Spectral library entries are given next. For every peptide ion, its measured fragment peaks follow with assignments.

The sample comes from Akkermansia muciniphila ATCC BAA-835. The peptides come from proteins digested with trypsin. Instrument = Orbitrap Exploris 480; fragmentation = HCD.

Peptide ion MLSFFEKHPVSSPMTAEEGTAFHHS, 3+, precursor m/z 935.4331
104.05 182 immonium M
110.07 337 immonium H
129.10 170
172.12 163
217.14 999 a2
243.11 397 y2
245.13 401 b2
314.15 150 b3-H2O
332.16 206 b3
380.17 246 y3
461.22 95 b4-H2O
527.24 131 y4
594.82 246
598.27 138 y5
608.81 151 b10^2
686.84 136 b12-H2O^2
695.85 114 b12^2
699.31 164
707.81 272 y13^2
756.34 463 y7
758.36 207
851.41 102 b15-H2O^2
885.38 353 y8
892.91 134 y17^2
929.43 123 prec-H2O^3
960.46 98 b17^2
961.44 130
996.41 98 y9-H2O
1002.49 507 b8-H2O
1014.43 327 y9
1020.50 102 b8
1025.48 137 y19^2
1085.46 348 y10
1163.54 129 y21^2
1186.51 384 y11
1216.61 110 b10
1280.59 319 y23^2
1390.69 147 b12
1414.61 263 y13
1588.67 125 y15
Conf.: 99%

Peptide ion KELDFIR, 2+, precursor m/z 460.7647
102.06 88 immonium E
110.07 166
129.10 670
136.08 71
175.12 298 y1
197.10 68
197.13 89
206.13 73
215.14 177
219.63 66
240.13 125 b2-H2O
241.12 67 b2-NH3
274.19 114
295.67 66
296.18 67
411.25 332
435.27 261 y3
438.25 391
452.25 309 prec-NH3^2
454.24 83
454.57 82
550.30 219 y4
568.30 87
568.80 292
569.83 80
597.33 170
598.33 171
625.34 193
639.35 73
663.38 789 y5
666.34 141
667.34 143
685.35 72
694.38 195
695.38 241
774.41 71 y6-H2O
792.42 999 y6
802.41 74
922.48 67
923.47 98
Conf.: 99%

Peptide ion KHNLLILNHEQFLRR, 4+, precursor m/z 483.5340
110.07 433 immonium H
129.10 383
175.12 185 y1
199.18 125
200.14 115
231.12 140
252.11 125 internal-HN
289.69 246
292.18 201
303.69 112 b5^2
355.84 123
360.23 105
424.74 179 y6^2
451.51 137 y14^4
451.76 187 y14^4 iso1
474.79 390
477.60 135
477.93 146
478.28 164 internal-HNLL
479.53 135
493.27 423 y7^2
539.80 106
541.78 205 y8-NH3^2
550.29 851 y8^2
576.31 127
583.36 666
589.35 127 b5-NH3
596.34 114
598.32 186 y9-NH3^2
601.68 274 y14^3
606.37 246 b5
606.83 999 y9^2
625.84 141
654.86 141 y10-NH3^2
663.37 790 y10^2
719.45 173 b6
719.92 372 y11^2
767.48 202
776.46 115 y12^2
833.48 186 y13^2
Conf.: 99%